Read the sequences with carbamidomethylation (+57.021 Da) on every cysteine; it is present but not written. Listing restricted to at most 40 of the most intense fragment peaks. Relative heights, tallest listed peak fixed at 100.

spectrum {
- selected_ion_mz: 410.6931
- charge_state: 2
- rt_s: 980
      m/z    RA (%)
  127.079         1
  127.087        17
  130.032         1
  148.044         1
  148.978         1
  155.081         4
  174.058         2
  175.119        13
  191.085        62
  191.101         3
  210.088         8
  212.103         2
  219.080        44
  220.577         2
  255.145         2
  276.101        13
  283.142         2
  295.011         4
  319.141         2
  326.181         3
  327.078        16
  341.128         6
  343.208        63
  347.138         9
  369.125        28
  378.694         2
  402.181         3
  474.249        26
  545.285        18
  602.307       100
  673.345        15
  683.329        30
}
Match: M(ox)AGAMPAR
Confidence: confident
Competing matches: none in contention
Precursor error: -1.8 ppm
Matched intensity: 76%
Taxon: Homo sapiens
Neutral mass: 819.372 Da
Residues the ladder does not order: P6-A7
Explained peaks:
- b2-CH4SO, 155.081
- y1, 175.119
- a2, 191.085
- b3-CH4SO, 212.103
- b2, 219.080
- b3, 276.101
- b4-CH4SO, 283.142
- a4, 319.141
- y3-NH3, 326.181
- y3, 343.208
- b4, 347.138
- prec-CH4SO²⁺, 378.694
- prec-NH3²⁺, 402.181
- y4, 474.249
- y5, 545.285
- y6, 602.307
- y7, 673.345

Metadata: The material is from Homo sapiens. For digestion, trypsin was used. Peptides were fragmented with HCD.